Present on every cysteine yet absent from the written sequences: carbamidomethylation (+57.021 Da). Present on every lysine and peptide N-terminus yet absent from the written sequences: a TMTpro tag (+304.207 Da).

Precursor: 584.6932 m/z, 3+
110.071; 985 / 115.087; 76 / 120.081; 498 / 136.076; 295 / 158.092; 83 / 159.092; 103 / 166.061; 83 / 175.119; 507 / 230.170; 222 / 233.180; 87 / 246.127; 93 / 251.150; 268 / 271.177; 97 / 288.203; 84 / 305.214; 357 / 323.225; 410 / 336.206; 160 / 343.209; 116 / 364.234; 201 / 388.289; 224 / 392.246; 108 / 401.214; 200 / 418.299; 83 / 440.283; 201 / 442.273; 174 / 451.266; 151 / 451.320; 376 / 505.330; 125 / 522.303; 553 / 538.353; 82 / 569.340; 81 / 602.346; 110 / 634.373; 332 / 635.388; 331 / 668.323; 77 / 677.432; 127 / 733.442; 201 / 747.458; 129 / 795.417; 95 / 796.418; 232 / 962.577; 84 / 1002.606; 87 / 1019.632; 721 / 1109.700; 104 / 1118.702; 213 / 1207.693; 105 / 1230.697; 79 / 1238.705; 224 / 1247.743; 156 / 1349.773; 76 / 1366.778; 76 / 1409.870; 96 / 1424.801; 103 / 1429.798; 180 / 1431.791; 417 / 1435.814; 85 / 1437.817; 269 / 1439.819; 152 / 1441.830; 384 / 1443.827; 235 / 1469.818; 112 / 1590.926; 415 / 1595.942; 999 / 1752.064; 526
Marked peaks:
| m/z | ion |
|---|---|
| 175.119 | y1 |
| 343.209 | y3 |
| 1019.632 | y6 |
| 1118.702 | y7 |
| 1247.743 | y8 |
| 392.246 | b1 |
| 505.330 | b2 |
| 634.373 | b3 |
| 733.442 | b4 |
| 1409.870 | b7 |
| 158.092 | y1-17 |
| 1002.606 | y6-17 |
| 1752.064 | precursor |
| 677.432 | int PFK |
| 120.081 | imm. F |
| 305.214 | tag ion |
Putative peptide: SIEVPFKPAR
How sure: high
Mass error: -0.7 ppm
Matched intensity: 29%
Cleavages seen: 6 of 9
Protein's organism: Rattus norvegicus
Stretches of unproven order: P5-K7, P8-A9

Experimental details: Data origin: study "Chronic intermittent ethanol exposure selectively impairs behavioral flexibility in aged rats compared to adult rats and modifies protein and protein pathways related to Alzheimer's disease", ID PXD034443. Sample source (organism): Rattus norvegicus. Sample details: material: hippocampus; time: young adult (8 weeks old at start); tmt mix: ethanol gavage and water gavage rats; fraction: 16. Proteins were digested with trypsin. MS used: Q Exactive HF.